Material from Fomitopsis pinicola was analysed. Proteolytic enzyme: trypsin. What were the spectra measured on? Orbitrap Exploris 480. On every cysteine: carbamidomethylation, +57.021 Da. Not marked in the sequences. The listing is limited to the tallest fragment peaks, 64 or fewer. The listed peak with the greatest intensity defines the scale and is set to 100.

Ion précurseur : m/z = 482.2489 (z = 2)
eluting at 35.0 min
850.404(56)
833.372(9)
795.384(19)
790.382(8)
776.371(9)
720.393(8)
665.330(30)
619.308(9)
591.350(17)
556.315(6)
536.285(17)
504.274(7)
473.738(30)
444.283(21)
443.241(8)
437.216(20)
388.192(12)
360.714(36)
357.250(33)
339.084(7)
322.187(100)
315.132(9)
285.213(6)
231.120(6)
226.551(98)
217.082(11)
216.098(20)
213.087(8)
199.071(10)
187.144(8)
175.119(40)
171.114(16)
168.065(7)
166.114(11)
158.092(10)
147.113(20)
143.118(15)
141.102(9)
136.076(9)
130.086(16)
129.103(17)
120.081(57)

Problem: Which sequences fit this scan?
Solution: LGQEVDFR [near certain, 99%]

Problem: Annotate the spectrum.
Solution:
120.08 Imm-F
143.12 a2
158.09 y1-NH3
171.11 b2
175.12 y1
315.13 int. GQE
322.19 y2
388.19 y6-H2O^2
437.22 y3
473.74 parent-NH3^2
536.29 y4
665.33 y5
850.40 y7

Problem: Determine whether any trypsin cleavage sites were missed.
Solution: The peptide contains none.

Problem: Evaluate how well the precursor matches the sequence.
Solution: Taking 482.2483 as the calculated m/z, the error equals +1.1 ppm.

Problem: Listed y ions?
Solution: y1, y2, y3, y4, y5 and y7.

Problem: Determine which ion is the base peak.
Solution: Peak m/z 322.187 -> y2: the last 2 residues (FR), charge 1+.